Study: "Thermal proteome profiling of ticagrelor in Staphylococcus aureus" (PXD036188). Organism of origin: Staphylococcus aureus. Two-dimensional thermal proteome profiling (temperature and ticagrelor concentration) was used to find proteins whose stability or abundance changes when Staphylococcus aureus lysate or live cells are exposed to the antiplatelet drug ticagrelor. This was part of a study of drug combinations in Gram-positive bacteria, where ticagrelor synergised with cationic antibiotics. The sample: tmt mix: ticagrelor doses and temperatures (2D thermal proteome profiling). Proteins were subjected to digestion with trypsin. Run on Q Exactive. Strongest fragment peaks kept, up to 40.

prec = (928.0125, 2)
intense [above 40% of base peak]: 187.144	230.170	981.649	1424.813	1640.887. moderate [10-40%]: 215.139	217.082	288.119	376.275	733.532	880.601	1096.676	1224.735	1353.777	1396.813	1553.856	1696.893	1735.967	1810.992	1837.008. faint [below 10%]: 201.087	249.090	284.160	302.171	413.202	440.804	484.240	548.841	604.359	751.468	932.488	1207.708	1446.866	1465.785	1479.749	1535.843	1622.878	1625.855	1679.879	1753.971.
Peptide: TLSEAEQDTFK(tmt)K(tmt)
Estimated probability: 99%
Mods: a TMT 6/10/11-plex tag on K11 and a TMT 6/10/11-plex tag on K12
Chemical formula: C76[13C]8H137N17[15N]2O27
Error: -1.9 ppm
Bonds covered: 11 of 11
Measured neutral mass: 1854.010 Da
Order taken from the database: none
Interpreted peaks:
m/z 376.275: y1
m/z 733.532: y2
m/z 880.601: y3
m/z 981.649: y4
m/z 1096.676: y5
m/z 1224.735: y6
m/z 1353.777: y7
m/z 1424.813: y8
m/z 1553.856: y9
m/z 1640.887: y10
m/z 1753.971: y11
m/z 215.139: b2
m/z 302.171: b3
m/z 1479.749: b11
m/z 1207.708: y6-NH3
m/z 604.359: y6-NH3^2+
m/z 1535.843: y9-H2O
m/z 1622.878: y10-H2O
m/z 1735.967: y11-H2O
m/z 284.160: b3-H2O
m/z 413.202: b4-H2O
m/z 484.240: b5-H2O
m/z 187.144: a2
m/z 201.087: int. EA
m/z 217.082: int. SE
m/z 288.119: int. SEA
m/z 230.170: whole tag